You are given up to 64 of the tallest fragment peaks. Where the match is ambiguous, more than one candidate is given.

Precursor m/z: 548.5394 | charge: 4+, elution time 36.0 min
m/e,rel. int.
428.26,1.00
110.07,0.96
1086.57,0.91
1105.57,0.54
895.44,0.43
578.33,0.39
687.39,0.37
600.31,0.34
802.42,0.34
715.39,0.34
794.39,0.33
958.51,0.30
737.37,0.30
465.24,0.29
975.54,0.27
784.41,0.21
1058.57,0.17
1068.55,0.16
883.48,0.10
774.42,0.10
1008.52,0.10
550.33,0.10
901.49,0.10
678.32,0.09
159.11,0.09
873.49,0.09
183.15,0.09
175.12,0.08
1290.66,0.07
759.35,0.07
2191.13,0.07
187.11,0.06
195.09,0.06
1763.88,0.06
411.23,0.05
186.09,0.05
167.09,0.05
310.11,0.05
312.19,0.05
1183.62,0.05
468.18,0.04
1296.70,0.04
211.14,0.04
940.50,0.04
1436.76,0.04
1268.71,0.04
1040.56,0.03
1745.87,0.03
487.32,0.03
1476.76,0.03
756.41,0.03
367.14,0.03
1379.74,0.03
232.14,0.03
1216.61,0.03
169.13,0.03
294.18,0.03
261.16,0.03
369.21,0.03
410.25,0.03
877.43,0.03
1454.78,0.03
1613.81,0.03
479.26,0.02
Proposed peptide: [+304.2071]-C[+57.0215]LHSVGQPLTGHGDPVGR
Match confidence: very strong, 99%
Molecular formula: C87[13C]7H152N28[15N]2O28S | Calculated monoisotopic mass: 2190.1289 Da | Precursor mass error: -0.2 ppm | Neutral mass: 2190.128 Da
Matched peaks: 110.07 (immonium H) | 159.11 (int SV-CO) | 167.09 (int GH-CO) | 175.12 (y1) | 183.15 (int PL-CO) | 186.09 (int GQ) | 187.11 (int SV) | 195.09 (int GH) | 211.14 (int PL) | 232.14 (y2) | 294.18 (int PLT-H2O) | 310.11 (int HGD) | 312.19 (int PLT) | 367.14 (int GHGD) | 369.21 (int PLTG) | 410.25 (y4-H2O) | 411.23 (y4-NH3) | 428.26 (y4) | 465.24 (b1) | 550.33 (a2) | 578.33 (b2) | 600.31 (y6) | 687.39 (a3) | 715.39 (b3) | 737.37 (y7) | 774.42 (a4) | 784.41 (b4-H2O) | 794.39 (y8) | 802.42 (b4) | 873.49 (a5) | 877.43 (y9-H2O) | 883.48 (b5-H2O) | 895.44 (y9) | 901.49 (b5) | 940.50 (b6-H2O) | 958.51 (b6) | 1008.52 (y10) | 1058.57 (a7) | 1068.55 (b7-H2O) | 1086.57 (b7) | 1105.57 (y11) | 1183.62 (b8) | 1216.61 (y12-NH3) | 1268.71 (a9) | 1290.66 (y13) | 1296.70 (b9) | 1379.74 (b10-H2O) | 1436.76 (b11-H2O) | 1454.78 (b11) | 1476.76 (y15) | 1613.81 (y16) | 1745.87 (b14-H2O) | 1763.88 (b14) | 2191.13 (prec)

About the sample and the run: The sample was sourced from Rattus norvegicus. Conditions of this sample: material: hippocampus; time: aged (70 weeks old at start); tmt mix: ethanol gavage and water gavage rats; fraction: 2. Protease for the digest: trypsin. Instrument used: Q Exactive HF.